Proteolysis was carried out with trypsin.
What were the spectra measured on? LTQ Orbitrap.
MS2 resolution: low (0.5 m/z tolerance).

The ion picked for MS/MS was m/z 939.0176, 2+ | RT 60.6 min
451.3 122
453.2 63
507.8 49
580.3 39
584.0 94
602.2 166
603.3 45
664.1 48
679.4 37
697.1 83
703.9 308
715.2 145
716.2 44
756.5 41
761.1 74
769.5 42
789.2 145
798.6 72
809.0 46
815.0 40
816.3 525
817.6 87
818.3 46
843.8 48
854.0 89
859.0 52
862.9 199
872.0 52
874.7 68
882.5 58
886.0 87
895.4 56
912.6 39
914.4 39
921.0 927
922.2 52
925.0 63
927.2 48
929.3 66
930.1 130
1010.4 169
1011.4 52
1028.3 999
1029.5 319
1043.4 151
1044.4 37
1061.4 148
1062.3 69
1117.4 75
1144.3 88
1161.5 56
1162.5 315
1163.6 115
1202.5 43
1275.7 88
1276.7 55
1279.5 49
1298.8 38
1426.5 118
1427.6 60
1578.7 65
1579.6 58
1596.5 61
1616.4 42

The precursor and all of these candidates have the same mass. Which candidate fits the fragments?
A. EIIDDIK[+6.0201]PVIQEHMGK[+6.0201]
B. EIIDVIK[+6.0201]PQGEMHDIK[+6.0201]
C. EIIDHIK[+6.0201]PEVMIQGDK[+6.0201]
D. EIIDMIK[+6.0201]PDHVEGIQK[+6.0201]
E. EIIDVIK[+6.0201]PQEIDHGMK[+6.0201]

Choice D, EIIDMIK[+6.0201]PDHVEGIQK[+6.0201]. Matched b and y ions per candidate: 8 for A, 6 for B, 8 for C, 18 for D and 6 for E.

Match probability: 0.99
Fragment assignments: y4 (451.3) | b4-H2O (453.2) | y5 (580.3) | b5-H2O (584.0) | b5 (602.2) | b5 iso1 (603.3) | y6 (679.4) | b6-H2O (697.1) | y12^2 (703.9) | b6 (715.2) | b6 iso1 (716.2) | y7 (816.3) | b15-H2O^2 (854.0) | b15^2 (862.9) | y8-NH3 (914.4) | b8-NH3 (929.3) | precursor-H2O^2 (930.1) | y9-H2O (1010.4) | y9 (1028.3) | y9 iso1 (1029.5) | b9-H2O (1043.4) | b9 (1061.4) | b9 iso1 (1062.3) | y10 (1162.5) | y10 iso1 (1163.6) | y11 (1275.7) | y11 iso1 (1276.7) | b11-H2O (1279.5) | b12 (1426.5) | b12 iso1 (1427.6) | b14-H2O (1578.7) | b14 (1596.5)